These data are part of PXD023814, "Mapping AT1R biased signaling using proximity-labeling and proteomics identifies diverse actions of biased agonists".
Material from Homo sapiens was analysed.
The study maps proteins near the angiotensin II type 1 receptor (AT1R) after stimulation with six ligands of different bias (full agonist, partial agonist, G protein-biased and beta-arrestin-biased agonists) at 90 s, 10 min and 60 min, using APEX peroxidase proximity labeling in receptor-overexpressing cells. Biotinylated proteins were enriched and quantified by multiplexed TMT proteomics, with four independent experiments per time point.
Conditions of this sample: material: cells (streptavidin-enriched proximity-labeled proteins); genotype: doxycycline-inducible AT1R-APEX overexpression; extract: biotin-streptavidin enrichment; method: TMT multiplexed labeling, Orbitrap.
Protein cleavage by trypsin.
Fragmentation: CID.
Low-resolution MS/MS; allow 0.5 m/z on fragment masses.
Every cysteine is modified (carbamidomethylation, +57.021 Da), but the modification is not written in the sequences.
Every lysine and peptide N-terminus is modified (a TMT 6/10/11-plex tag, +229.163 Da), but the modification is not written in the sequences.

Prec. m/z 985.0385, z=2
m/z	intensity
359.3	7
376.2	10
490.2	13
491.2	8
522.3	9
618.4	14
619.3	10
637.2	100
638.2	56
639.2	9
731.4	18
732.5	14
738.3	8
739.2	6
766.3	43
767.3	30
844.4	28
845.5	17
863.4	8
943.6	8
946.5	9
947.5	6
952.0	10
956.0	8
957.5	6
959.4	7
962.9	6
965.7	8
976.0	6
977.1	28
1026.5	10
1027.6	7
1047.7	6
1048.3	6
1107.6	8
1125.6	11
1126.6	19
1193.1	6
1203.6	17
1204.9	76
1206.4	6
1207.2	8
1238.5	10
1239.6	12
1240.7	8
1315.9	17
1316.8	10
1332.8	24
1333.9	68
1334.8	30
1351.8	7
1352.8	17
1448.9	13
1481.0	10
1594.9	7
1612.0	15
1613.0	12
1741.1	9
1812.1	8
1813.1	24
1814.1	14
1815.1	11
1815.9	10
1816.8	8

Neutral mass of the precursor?
1968.062 Da, from (m/z − 1.00728) × 2.

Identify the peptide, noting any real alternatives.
{"EYDEPYVLLQNK": "99%"}

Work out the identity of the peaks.
- 637.2: b3
- 638.2: b3 13C
- 766.3: b4
- 844.4: y5
- 1332.8: y9
- 731.4: y4
- 845.5: y5 13C
- 1203.6: y8
- 618.4: y3
- 490.2: y2
- 1125.6: b7
- 1238.5: b8
- 376.2: y1
- 1026.5: b6
- 522.3: b2
- 943.6: y6
- 863.4: b5
- 738.3: a4
- 1027.6: b6 13C
- 1351.8: b9
- 976.0: p-18^2+

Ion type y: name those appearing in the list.
y1, y2, y3, y4, y5, y6, y8 and y9.